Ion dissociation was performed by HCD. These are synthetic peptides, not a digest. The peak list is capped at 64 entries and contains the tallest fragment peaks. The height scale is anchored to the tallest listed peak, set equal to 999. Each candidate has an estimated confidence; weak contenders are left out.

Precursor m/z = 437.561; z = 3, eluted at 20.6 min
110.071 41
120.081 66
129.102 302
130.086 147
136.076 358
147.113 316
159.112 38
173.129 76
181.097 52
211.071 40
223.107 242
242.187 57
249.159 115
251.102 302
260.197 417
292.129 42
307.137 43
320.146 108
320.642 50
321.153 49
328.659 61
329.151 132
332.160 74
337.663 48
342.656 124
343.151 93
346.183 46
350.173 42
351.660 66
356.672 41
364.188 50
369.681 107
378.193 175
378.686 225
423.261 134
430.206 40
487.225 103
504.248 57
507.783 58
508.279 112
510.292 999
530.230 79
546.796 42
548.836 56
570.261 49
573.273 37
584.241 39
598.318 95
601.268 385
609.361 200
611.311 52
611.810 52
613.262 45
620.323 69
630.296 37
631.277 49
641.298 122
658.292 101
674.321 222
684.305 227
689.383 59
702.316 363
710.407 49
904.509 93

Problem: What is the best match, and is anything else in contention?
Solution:
- ASRDGNTVSYLK (prob. 0.99)

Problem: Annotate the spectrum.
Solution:
* 510.292 = y4
* 260.197 = y2
* 601.268 = b6
* 702.316 = b7
* 136.076 = imm. Y
* 147.113 = y1
* 251.102 = int. SY
* 129.102 = y1-18
* 223.107 = int. SY-28
* 684.305 = b7-18
* 674.321 = a7
* 609.361 = y5
* 130.086 = y1-17
* 423.261 = y3
* 342.656 = b7-18^2
* 487.225 = b5
* 343.151 = b7-17^2
* 332.160 = int. VSY-18
* 620.323 = y11^2
* 351.660 = b7^2
* 242.187 = y2-18
* 611.810 = y11-17^2
* 611.311 = y11-18^2
* 364.188 = int. SYL
* 710.407 = y6
* 292.129 = b6-18^2
* 350.173 = int. VSY
* 430.206 = b4
* 584.241 = b6-17
* 573.273 = a6

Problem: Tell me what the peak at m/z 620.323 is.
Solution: m/z 620.323: y11^2, the last 11 residues (SRDGNTVSYLK), charge 2+.

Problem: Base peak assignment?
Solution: The ion y4 gives the peak at m/z 510.292; it corresponds to the last 4 residues (SYLK), charge 1+.

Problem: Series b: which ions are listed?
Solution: b4, b5, b6 and b7.